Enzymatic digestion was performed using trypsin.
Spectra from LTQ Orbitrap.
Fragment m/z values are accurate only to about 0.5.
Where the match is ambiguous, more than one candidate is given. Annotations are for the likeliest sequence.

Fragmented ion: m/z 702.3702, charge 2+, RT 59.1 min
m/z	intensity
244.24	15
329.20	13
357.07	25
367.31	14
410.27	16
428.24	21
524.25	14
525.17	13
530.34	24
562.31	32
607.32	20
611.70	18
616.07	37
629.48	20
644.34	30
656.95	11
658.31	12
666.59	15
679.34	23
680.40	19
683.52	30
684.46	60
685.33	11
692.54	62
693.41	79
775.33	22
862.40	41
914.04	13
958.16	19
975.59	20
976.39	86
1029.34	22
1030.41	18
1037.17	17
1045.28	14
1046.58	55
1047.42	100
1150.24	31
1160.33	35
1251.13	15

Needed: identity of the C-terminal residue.
Lysine (K).

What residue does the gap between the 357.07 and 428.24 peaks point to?
The spacing of 71.17 matches alanine (A), whose residue mass is 71.04.

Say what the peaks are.
y3 = 367.31 | y4 = 530.34 | y5 = 644.34 | y6 = 775.33 | y7 = 862.40 | y8 = 976.39 | y9 = 1047.42 | y10 = 1160.33 | y11^2+ = 616.07 | b3 = 244.24 | b4 = 357.07 | b5 = 428.24 | b7 = 629.48 | b10 = 1037.17 | b11 = 1150.24 | y9-18 = 1029.34 | y11-18^2+ = 607.32 | b5-18 = 410.27 | a4 = 329.20 | b6-18 or y9^2+ = 524.25 | precursor-18^2+ = 693.41 | y9-18 isotope = 1030.41

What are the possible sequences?
TAAIANSMNYLTK(+6) (confidence 0.99)

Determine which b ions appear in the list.
b3, b4, b5, b7, b10 and b11.

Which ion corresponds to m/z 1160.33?
Peak m/z 1160.33 -> y10: the last 10 residues (IANSMNYLTK), charge 1+.

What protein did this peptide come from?
UDP-glucose:glycoprotein glucosyltransferase 1 (Uggt1, Q6P5E4), residues 732 to 744.